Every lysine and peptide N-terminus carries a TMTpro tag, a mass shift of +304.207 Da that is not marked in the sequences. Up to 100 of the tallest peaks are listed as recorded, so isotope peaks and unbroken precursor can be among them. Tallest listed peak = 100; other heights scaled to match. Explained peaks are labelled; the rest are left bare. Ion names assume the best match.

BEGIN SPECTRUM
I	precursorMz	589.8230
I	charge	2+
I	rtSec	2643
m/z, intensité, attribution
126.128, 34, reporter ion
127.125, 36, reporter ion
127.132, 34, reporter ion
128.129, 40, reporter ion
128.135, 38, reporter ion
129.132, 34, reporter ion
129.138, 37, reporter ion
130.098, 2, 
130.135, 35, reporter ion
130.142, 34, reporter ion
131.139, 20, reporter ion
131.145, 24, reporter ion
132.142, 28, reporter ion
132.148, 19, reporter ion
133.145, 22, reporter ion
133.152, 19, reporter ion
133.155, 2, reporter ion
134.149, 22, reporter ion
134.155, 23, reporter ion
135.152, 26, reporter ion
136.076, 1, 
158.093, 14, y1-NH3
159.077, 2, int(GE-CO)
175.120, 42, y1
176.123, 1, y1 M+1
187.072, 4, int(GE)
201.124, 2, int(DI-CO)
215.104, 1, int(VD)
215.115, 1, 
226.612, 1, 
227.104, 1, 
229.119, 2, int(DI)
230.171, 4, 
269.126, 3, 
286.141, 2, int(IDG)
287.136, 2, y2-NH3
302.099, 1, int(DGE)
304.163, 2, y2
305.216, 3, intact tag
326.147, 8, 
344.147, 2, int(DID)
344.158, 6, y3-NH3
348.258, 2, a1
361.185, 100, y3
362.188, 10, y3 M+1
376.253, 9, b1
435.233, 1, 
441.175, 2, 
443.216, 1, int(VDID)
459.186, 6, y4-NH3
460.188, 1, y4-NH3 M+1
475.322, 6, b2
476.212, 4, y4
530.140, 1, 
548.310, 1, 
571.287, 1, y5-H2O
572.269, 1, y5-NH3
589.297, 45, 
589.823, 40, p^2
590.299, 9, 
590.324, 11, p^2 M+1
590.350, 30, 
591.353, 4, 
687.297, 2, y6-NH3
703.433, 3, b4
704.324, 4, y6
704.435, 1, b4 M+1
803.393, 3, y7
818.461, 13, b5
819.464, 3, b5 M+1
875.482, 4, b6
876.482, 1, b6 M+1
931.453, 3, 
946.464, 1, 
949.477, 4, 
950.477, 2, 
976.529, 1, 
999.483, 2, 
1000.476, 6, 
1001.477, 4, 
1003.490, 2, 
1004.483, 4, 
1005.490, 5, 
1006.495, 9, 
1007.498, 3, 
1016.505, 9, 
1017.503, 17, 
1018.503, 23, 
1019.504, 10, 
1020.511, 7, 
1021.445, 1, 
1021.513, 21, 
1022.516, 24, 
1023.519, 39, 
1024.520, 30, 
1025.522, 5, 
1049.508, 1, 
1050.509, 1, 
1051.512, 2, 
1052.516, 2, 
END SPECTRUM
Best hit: AVDIDGER (99%)
Modified residues: only the fixed ones
Chemical formula: C43[13C]7H84N12[15N]2O18
Share of listed intensity explained: 71%
Protein: Ras-related protein Rab-33B (Rab33b, O35963)
Protein's organism: Mus musculus
Order not shown by the fragments: D3-I4

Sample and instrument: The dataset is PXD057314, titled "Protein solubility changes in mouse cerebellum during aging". The sample material stems from Mus musculus. The study examines how protein solubility in mouse cerebellum changes with age, profiling soluble and insoluble (insolubilome) tissue fractions. Samples were pooled in one 18-plex TMT set, and each run is one basic pH reverse phase fraction of that pooled mix. Sample details: run type: fraction series; material: cerebellum; fraction: 30. Protein cleavage by trypsin. Mass spectrometer Orbitrap Exploris 480, fragmentation HCD.